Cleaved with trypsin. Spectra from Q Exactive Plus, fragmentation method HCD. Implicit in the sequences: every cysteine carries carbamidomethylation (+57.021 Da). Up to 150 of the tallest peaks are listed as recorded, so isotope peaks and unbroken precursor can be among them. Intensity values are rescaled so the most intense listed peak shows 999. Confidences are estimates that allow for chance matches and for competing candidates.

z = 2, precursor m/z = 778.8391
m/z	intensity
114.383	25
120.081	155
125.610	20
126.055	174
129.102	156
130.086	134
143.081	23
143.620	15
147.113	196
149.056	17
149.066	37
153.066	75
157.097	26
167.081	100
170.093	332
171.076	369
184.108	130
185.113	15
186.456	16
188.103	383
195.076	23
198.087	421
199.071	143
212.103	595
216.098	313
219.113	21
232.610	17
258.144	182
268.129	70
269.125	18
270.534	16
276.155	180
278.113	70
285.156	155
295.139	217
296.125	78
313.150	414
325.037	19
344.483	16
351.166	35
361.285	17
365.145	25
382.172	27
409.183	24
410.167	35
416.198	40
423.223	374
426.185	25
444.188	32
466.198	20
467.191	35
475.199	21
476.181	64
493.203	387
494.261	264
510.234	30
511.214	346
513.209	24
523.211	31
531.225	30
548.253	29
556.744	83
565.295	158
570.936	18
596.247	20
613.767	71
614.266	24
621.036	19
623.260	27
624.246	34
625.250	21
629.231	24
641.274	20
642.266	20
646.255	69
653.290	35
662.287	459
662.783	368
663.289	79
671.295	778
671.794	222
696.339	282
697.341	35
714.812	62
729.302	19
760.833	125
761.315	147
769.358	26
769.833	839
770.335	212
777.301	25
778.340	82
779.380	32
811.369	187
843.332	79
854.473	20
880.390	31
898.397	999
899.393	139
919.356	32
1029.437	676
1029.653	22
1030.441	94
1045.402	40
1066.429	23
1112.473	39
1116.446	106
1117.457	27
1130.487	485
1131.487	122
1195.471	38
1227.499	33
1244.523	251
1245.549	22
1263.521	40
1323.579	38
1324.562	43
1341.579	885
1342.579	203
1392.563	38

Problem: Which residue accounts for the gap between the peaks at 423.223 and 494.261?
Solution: The two peaks differ by 71.038; this matches alanine (A), residue mass 71.037.

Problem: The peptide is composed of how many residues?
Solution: It contains 14 residues.

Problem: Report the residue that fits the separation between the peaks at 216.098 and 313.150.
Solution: The residue mass of proline (P) is 97.053, which matches the gap of 97.052.

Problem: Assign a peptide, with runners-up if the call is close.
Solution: QSPNTMSDMAAFEK (0.99)

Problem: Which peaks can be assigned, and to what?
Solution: 147.11 = y1; 276.16 = y2; 423.22 = y3; 494.26 = y4; 565.30 = y5; 696.34 = y6; 811.37 = y7; 898.40 = y8; 1029.44 = y9; 1130.49 = y10; 1244.52 = y11; 1341.58 = y12; 671.30 = y12²⁺; 714.81 = y13²⁺; 216.10 = b2; 313.15 = b3; 129.10 = y1-H2O; 130.09 = y1-NH3; 258.14 = y2-H2O; 880.39 = y8-H2O; 1112.47 = y10-H2O; 556.74 = y10-H2O²⁺; 1227.50 = y11-NH3; 613.77 = y11-H2O²⁺; 1323.58 = y12-H2O; 1324.56 = y12-NH3; 662.29 = y12-H2O²⁺; 198.09 = b2-H2O; 199.07 = b2-NH3; 295.14 = b3-H2O; 296.13 = b3-NH3; 409.18 = b4-H2O; 410.17 = b4-NH3; 510.23 = b5-H2O; 511.21 = b5-NH3; 641.27 = b6-H2O; 843.33 = b8-H2O; 1045.40 = b10-H2O; 1116.45 = b11-H2O; 1263.52 = b12-H2O; 1392.56 = b13-H2O; 188.10 = a2; 285.16 = a3; 769.83 = precursor-H2O²⁺; 143.08 = AA internal; 184.11 = PN-CO internal; 212.10 = PN internal; 219.11 = AF internal; 444.19 = PNTM internal; 531.23 = PNTMS internal; 120.08 = imm F; 185.11 = PN-CO internal+i; 614.27 = y11-H2O²⁺+i; 662.78 = y12-H2O²⁺+i; 663.29 = y12-H2O²⁺+2i; 671.79 = y12²⁺+i; 697.34 = y6+i; 770.34 = precursor-H2O²⁺+i; 899.39 = y8+i; 1030.44 = y9+i; 1117.46 = b11-H2O+i; 1131.49 = y10+i; 1342.58 = y12+i

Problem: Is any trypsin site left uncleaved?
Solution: The peptide contains none.